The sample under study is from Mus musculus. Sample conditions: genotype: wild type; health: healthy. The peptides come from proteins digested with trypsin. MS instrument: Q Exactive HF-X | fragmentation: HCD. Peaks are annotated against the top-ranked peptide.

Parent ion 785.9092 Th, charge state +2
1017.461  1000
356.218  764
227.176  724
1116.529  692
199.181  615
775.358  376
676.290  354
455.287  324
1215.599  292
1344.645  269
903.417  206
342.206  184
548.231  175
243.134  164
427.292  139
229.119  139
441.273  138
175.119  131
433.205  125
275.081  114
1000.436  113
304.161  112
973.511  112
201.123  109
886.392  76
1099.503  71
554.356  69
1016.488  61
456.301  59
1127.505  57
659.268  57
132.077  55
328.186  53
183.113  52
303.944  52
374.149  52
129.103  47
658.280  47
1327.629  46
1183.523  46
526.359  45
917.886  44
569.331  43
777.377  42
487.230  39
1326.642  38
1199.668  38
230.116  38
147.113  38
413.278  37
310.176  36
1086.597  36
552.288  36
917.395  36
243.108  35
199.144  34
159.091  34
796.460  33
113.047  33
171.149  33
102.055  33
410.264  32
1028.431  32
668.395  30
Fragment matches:
ion	m/z
E immonium	102.055
internal-VV-CO	171.149
y1	175.119
internal-VV	199.144
a2	199.181
internal-EV-CO	201.123
b2	227.176
internal-EV	229.119
internal-NQ	243.108
internal-LE	243.134
y2	304.161
internal-EVV-H2O	310.176
internal-EVV	328.186
b3	356.218
a4	427.292
y3	433.205
internal-LEVV	441.273
b4	455.287
a5	526.359
y4	548.231
b5	554.356
y5-H2O	658.280
y5-NH3	659.268
b6	668.395
y5	676.290
y6	775.358
b7	796.460
y7-NH3	886.392
y7	903.417
y8-NH3	1000.436
y8	1017.461
y9-NH3	1099.503
y9	1116.529
y10	1215.599
y11-H2O	1326.642
y11	1344.645
Candidate sequences:
  ILEVVNQVQDEER	0.99
PTMs: none; Elemental formula: C66H111N19O25; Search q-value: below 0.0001; Organism: Mus musculus; Residues whose order the peaks leave open: none